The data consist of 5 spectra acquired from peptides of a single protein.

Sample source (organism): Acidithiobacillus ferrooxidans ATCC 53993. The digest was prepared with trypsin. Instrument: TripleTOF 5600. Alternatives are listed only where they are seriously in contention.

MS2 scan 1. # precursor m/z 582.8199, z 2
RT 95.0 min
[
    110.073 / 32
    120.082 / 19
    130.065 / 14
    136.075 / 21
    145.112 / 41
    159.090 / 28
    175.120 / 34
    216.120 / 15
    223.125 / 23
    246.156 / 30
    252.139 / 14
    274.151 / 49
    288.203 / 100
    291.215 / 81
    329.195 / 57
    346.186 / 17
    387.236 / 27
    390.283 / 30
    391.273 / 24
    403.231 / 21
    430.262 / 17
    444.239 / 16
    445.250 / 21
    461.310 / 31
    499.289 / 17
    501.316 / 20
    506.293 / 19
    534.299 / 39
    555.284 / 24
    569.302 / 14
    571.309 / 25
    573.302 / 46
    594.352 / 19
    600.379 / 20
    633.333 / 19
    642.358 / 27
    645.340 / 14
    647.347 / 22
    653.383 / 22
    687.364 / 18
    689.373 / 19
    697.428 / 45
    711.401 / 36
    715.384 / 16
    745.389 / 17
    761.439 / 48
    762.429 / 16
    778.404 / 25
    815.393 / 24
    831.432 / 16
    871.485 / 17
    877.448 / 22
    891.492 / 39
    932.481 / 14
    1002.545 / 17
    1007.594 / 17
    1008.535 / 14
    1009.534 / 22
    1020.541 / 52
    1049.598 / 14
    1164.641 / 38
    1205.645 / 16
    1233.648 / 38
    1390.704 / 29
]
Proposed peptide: [iTRAQ4plex]-EIFIDDLR (99%)
Peak labels: 120.082 -> imm F; 175.120 -> y1; 246.156 -> a1; 274.151 -> b1; 288.203 -> y2; 387.236 -> b2; 403.231 -> y3; 534.299 -> b3; 762.429 -> b5; 778.404 -> y6; 877.448 -> b6; 891.492 -> y7; 1164.641 -> precursor

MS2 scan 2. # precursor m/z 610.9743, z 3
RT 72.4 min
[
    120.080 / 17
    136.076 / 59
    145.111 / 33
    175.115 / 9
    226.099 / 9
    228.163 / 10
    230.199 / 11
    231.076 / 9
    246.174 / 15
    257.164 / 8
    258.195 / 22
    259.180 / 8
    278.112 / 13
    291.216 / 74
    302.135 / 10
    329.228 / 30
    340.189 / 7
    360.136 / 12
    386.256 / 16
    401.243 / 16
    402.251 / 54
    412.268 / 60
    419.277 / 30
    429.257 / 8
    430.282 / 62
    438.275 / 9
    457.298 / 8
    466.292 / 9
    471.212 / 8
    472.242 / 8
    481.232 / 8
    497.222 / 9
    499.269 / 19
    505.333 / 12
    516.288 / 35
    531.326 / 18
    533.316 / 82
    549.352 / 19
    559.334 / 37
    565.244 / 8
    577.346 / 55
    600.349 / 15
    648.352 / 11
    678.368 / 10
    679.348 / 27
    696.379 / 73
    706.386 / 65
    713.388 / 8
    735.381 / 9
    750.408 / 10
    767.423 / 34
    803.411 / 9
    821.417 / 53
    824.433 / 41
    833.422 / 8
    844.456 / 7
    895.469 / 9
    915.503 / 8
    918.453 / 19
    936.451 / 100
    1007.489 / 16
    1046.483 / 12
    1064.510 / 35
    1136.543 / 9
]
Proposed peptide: [iTRAQ4plex]-IATFEDDAGAYNQK[iTRAQ4plex] (99%)
Peak labels: 120.080 -> imm F; 136.076 -> imm Y; 145.111 -> tag ion; 230.199 -> a1; 258.195 -> b1; 278.112 -> internal-YN; 291.216 -> y1; 329.228 -> b2; 402.251 -> y2-NH3; 412.268 -> b3-H2O; 419.277 -> y2; 430.282 -> b3; 516.288 -> y3-NH3; 533.316 -> y3; 549.352 -> a4; 559.334 -> b4-H2O; 577.346 -> b4; 678.368 -> y4-H2O; 679.348 -> y4-NH3; 696.379 -> y4; 706.386 -> b5; 767.423 -> y5; 803.411 -> b6-H2O; 821.417 -> b6; 824.433 -> y6; 895.469 -> y7; 936.451 -> b7; 1007.489 -> b8; 1046.483 -> b9-H2O; 1064.510 -> b9

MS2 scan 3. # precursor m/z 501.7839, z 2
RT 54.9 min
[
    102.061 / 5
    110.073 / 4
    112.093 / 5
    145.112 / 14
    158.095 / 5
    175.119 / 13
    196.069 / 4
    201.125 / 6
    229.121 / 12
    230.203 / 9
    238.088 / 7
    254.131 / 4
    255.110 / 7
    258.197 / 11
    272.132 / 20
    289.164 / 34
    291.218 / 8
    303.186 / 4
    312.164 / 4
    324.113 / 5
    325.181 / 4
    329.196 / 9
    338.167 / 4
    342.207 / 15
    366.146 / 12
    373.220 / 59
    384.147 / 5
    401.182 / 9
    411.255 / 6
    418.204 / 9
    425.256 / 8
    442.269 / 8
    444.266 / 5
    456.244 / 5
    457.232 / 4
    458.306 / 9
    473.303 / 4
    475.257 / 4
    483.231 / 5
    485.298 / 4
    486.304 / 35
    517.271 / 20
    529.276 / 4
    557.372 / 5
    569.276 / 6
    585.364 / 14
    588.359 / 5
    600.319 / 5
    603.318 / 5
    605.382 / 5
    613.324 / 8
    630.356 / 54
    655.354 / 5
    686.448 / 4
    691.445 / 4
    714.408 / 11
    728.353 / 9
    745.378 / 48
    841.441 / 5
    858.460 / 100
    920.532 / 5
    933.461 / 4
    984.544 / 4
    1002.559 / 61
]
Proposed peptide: [iTRAQ4plex]-LDIVENR (99%)
Peak labels: 158.095 -> y1-NH3; 175.119 -> y1; 230.203 -> a1; 258.197 -> b1; 272.132 -> y2-NH3; 289.164 -> y2; 373.220 -> b2; 401.182 -> y3-NH3; 418.204 -> y3; 456.244 -> internal-IVEN; 457.232 -> internal-DIVE; 458.306 -> a3; 486.304 -> b3; 517.271 -> y4; 585.364 -> b4; 613.324 -> y5-NH3; 630.356 -> y5; 714.408 -> b5; 728.353 -> y6-NH3; 745.378 -> y6

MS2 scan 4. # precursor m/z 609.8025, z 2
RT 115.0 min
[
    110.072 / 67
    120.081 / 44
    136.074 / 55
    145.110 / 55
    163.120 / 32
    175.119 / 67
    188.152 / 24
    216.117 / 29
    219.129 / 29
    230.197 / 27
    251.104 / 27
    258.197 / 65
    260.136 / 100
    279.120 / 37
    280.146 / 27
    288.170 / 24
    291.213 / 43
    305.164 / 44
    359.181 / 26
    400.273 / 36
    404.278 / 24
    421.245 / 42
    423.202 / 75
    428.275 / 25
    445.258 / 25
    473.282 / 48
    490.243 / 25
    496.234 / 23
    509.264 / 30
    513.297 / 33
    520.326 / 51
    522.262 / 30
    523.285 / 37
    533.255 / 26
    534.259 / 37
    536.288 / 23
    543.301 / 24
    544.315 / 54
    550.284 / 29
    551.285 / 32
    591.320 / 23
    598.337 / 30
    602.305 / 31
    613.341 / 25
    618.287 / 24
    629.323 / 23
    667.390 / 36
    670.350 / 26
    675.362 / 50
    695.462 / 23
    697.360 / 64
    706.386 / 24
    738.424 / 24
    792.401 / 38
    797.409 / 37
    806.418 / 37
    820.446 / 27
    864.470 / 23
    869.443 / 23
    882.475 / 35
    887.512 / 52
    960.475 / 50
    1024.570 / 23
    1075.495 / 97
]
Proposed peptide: [iTRAQ4plex]-DYVFPMFR (99%)
Peak labels: 120.081 -> imm F; 136.074 -> imm Y; 145.110 -> tag ion; 175.119 -> y1; 260.136 -> b1; 305.164 -> y2-NH3; 423.202 -> b2; 522.262 -> b3; 533.255 -> y4-NH3; 550.284 -> y4; 697.360 -> y5

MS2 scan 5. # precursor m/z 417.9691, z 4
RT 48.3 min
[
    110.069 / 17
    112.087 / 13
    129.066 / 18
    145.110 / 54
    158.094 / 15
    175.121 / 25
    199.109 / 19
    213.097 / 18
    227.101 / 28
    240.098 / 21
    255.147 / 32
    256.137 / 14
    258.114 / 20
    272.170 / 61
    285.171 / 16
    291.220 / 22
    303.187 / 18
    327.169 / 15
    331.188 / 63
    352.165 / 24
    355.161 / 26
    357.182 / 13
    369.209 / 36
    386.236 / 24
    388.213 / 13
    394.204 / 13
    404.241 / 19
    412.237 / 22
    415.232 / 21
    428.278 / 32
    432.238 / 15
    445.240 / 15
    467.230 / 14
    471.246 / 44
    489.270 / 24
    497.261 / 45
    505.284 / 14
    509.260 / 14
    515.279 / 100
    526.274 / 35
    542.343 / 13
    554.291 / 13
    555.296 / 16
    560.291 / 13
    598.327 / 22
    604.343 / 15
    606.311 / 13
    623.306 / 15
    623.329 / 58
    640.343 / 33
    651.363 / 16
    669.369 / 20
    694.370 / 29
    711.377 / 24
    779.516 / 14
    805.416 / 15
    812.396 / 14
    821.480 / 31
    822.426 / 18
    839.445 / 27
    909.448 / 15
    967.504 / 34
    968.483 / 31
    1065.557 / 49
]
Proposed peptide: [iTRAQ4plex]-WTTAPEQAPDRPR (99%)
Peak labels: 112.087 -> imm R-NH3; 145.110 -> tag ion; 158.094 -> y1-NH3; 175.121 -> y1; 199.109 -> internal-PE-CO; 227.101 -> internal-PE; 255.147 -> y2-NH3; 272.170 -> y2; 331.188 -> b1; 355.161 -> internal-PEQ; 404.241 -> a2; 428.278 -> y3; 432.238 -> b2; 505.284 -> a3; 515.279 -> b3-H2O; 526.274 -> y4-NH3; 560.291 -> y10-NH3++; 623.329 -> y5-NH3; 640.343 -> y5; 694.370 -> y6-NH3; 711.377 -> y6; 812.396 -> b6-H2O; 822.426 -> y7-NH3; 839.445 -> y7; 968.483 -> y8; 1065.557 -> y9

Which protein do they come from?
Argininosuccinate synthase (argG, A0A2W1KJF1).

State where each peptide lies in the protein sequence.
EIFIDDLR (57-64), DYVFPMFR (70-77), WTTAPEQAPDRPR (205-217), LDIVENR (257-263), IATFEDDAGAYNQK (365-378).

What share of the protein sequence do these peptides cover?
Covered: 50 of 399 residues = 13%.